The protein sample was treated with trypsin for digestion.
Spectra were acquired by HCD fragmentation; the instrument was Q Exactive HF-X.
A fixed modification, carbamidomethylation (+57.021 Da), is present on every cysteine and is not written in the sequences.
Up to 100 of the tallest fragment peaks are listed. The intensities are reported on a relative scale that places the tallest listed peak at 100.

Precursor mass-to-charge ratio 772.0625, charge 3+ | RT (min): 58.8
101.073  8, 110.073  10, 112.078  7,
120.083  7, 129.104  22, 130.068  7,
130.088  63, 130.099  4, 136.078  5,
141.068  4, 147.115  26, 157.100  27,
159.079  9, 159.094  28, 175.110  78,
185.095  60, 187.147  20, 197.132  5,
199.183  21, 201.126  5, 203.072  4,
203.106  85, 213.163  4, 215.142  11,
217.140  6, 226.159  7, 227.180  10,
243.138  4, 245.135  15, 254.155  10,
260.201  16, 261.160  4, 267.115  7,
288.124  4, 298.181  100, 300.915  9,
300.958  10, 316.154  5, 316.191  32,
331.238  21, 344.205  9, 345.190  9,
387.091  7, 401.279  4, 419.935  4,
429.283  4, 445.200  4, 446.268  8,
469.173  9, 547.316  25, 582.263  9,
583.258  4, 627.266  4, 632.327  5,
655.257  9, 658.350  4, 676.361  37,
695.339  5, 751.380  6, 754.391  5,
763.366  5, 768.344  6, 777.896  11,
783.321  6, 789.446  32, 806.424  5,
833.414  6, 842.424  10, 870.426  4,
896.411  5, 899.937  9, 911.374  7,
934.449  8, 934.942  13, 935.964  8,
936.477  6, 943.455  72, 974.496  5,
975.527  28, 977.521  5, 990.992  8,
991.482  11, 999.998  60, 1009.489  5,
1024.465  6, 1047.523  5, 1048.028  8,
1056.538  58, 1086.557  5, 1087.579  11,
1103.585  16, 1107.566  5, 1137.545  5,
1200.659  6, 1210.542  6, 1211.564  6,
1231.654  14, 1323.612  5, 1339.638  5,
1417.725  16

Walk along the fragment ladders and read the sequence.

At charge 3+, a precursor m/z of 772.0625 gives a neutral mass of 2313.166 Da.

Reading the y ions from the C-terminus, with water plus a proton (19.018) as the start:
y1 147.115: +128.097 = K
y2 260.201: +113.086 = L/I
y3 331.238: +71.037 = A
y4 446.268: +115.030 = D
y5 547.316: +101.048 = T
y6 676.361: +129.045 = E
y7 789.446: +113.085 = L/I
y8 975.527: +186.081 = W
y9 1103.585: +128.058 = Q
y10 1231.654: +128.069 = Q
y11 1417.725: +186.071 = W
Subtract the last y ion from the whole peptide (MH+): 896.45 = a stretch of undetermined residues

Reading from the N-terminal end, the b series starts at a proton (1.007):
b2 203.106: +202.099 = a gap consistent with T + T
b3 316.191: +113.085 = L/I
b4 429.283: +113.092 = L/I
b(n) 1339.638: +910.355 = a stretch of undetermined residues

Given the precursor mass, the b ion at 429.283 and the y ion at 1417.725 break bonds that are 468.17 apart: a stretch of undetermined residues

These singly charged ions give only part of the sequence: [gap 202.099]LL[gap 468.17]WQQWLETDALK. Read L as L or I.

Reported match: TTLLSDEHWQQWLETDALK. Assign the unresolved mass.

TT weighs 202.095, for the gap of 202.099.
SDEH weighs 468.160, for the gap of 468.17.
Its calculated mass is 2313.128 Da, and the precursor gives 2313.166.

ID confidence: very high
Matched peaks: immonium Q (101.073); immonium H (110.073); y1-H2O (129.104); y1-NH3 (130.088); y1 (147.115); immonium W (159.094); a2 (175.110); b2-H2O (185.095); internal TL-CO (187.147); internal TL-H2O (197.132); internal LL-CO (199.183); internal LS (201.126); b2 (203.106); internal TL (215.142); internal LL (227.180); internal LE (243.138); y2 (260.201); internal EH (267.115); internal TDA (288.124); b3-H2O (298.181); internal LSD (316.154); b3 (316.191); y3 (331.238); a4 (401.279); b4 (429.283); internal LSDE (445.200); y4 (446.268); internal SDEH (469.173); y5 (547.316); y6-H2O (658.350); y6 (676.361); b12++ (763.366); y12++ (777.896); y7 (789.446); y13-H2O++ (833.414); y13++ (842.424); y14++ (899.937); y15-H2O++ (934.449); b15++ (934.942); y15++ (943.455); y8 (975.527); y16-H2O++ (990.992); y16-NH3++ (991.482); y16++ (999.998); y17-H2O++ (1047.523); y17-NH3++ (1048.028); y17++ (1056.538); y9-NH3 (1086.557); y9 (1103.585); y10 (1231.654); b11 (1339.638); y11 (1417.725)